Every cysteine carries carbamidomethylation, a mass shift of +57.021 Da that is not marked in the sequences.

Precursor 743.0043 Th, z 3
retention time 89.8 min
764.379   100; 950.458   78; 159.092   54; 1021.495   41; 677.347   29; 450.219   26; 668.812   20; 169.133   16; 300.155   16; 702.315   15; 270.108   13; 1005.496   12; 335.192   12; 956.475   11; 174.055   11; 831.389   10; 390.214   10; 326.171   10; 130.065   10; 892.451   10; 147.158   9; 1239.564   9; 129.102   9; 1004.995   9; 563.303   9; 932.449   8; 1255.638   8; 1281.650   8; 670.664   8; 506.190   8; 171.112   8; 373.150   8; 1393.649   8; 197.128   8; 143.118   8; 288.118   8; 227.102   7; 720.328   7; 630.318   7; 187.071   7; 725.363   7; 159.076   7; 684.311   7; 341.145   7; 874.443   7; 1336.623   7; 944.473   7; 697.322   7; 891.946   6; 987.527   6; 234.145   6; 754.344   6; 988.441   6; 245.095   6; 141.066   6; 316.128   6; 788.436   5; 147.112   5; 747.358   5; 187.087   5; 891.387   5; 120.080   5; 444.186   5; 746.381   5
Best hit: GETAM[Oxidation]TINGPW[Dioxidation]AWSNIDTSK
Match probability: 90%
Runners-up: n/a
PTMs: oxidation on M5 and dioxidation on W11
Monoisotopic mass: 2225.9899 Da
Precursor mass error: +0.5 ppm
Explained intensity: 60%
Bonds covered: 16 of 19
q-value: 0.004
Organism: Escherichia coli
Neutral mass: 2225.991 Da
Marked peaks: 129.102 -> y1-H2O, 147.112 -> y1, 159.076 -> a2, 187.071 -> b2, 234.145 -> y2, 270.108 -> b3-H2O, 288.118 -> b3, 316.128 -> int PW[Dioxidation], 335.192 -> y3, 341.145 -> b4-H2O, 373.150 -> int GPW[Dioxidation], 444.186 -> int GPW[Dioxidation]A, 450.219 -> y4, 506.190 -> b5, 563.303 -> y5, 668.812 -> y11++, 677.347 -> y6, 697.322 -> y12++, 702.315 -> b7-H2O, 720.328 -> b7, 747.358 -> y7-NH3, 754.344 -> y13++, 764.379 -> y7, 891.387 -> b9, 932.449 -> y8-H2O, 950.458 -> y8, 988.441 -> b10, 1021.495 -> y9, 1239.564 -> y10, 1336.623 -> y11, 1393.649 -> y12

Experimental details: The sample under study is from Homo sapiens. Conditions of this sample: material: recombinant DNMT3A1 (1-427) in complex with H3Kc36me2 nucleosomes; treatment: EDC/sulfo-NHS cross-linking; extract: gel bands above DNMT3A1 1-427, tryptic digest. Digested with trypsin. Instrument used: Orbitrap Fusion Lumos.